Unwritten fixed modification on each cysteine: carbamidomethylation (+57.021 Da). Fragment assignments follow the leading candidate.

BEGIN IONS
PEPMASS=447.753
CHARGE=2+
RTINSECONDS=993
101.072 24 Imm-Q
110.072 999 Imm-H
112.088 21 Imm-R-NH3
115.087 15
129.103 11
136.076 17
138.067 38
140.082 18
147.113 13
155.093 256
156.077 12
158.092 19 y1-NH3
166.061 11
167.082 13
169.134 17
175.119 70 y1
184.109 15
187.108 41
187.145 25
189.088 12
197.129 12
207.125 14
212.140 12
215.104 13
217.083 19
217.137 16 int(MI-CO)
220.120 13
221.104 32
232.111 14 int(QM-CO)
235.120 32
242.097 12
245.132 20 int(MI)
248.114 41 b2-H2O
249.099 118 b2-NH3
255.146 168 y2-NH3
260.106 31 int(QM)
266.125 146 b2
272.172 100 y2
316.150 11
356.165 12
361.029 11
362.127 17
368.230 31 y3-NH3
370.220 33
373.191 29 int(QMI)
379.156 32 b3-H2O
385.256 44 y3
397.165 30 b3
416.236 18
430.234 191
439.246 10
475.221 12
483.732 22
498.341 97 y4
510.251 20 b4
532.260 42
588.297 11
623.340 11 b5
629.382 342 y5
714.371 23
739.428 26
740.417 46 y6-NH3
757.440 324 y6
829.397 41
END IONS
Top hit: HQMILPR
Confidence: confident, 99%
Molecular formula: C39H67N13O9S; Backbone bonds with an ion: 6 of 6; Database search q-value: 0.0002; Neutral mass: 893.491 Da; Order not shown by the fragments: none

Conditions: The proteins had been digested by trypsin. Instrument used: Q Exactive HF. Fragmentation used: HCD.